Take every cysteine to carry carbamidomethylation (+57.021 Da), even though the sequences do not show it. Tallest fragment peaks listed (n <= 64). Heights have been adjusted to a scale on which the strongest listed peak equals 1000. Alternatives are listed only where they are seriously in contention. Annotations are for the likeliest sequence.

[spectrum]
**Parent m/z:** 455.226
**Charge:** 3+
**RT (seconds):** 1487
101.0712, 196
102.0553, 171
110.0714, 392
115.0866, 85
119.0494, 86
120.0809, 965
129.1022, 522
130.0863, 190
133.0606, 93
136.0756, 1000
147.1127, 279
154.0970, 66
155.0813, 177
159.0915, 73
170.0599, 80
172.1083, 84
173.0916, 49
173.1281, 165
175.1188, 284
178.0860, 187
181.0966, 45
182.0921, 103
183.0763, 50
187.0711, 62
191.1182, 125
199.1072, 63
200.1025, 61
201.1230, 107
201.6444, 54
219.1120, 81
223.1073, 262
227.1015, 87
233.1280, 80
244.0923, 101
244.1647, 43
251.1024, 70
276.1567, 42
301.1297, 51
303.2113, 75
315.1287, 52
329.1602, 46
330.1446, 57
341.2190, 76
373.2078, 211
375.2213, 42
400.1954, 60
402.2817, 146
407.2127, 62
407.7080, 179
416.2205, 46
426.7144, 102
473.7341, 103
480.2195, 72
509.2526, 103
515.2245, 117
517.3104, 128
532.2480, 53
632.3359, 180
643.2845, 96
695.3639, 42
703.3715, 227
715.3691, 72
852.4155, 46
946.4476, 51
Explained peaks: 175.1188 -> y1 +R, 303.2113 -> y2 +K, 402.2817 -> y3 +V, 201.6444 -> y3²⁺, 517.3104 -> y4 +D, 632.3359 -> y5 +D, 703.3715 -> y6 +A, 416.2205 -> y7²⁺ +Q, 946.4476 -> y8 +D, 473.7341 -> y8²⁺, 509.2526 -> y9²⁺ +A, 200.1025 -> b2 +QA, 407.2127 -> y7-H2O²⁺, 407.7080 -> y7-NH3²⁺, 182.0921 -> b2-H2O, 183.0763 -> b2-NH3, 329.1602 -> b3-H2O, 330.1446 -> b3-NH3, 400.1954 -> b4-H2O, 515.2245 -> b5-H2O, 643.2845 -> b6-H2O, 101.0712 -> a1, 172.1083 -> a2, 315.1287 -> internal-ADQ, 120.0809 -> imm. F
Peptide: QAFADQADDVKR
Reliability: 0.99
Elemental formula: C57H90N18O21; Intensity explained: 39%; Bonds covered: 10 of 11; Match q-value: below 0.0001; Source protein: Calponin-homology (CH) domain-containing protein (PANT1444_LOCUS19123, A0A7S0I0Z6); Species: Phaeocystis antarctica; Neutral mass: 1362.656 Da; Stretches of unproven order: Q1-A2

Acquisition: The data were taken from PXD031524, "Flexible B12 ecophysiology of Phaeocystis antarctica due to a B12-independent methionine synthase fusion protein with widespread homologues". Taxonomy: Phaeocystis antarctica. enzyme=trypsin. The mass spectrometer used for acquisition was Q Exactive.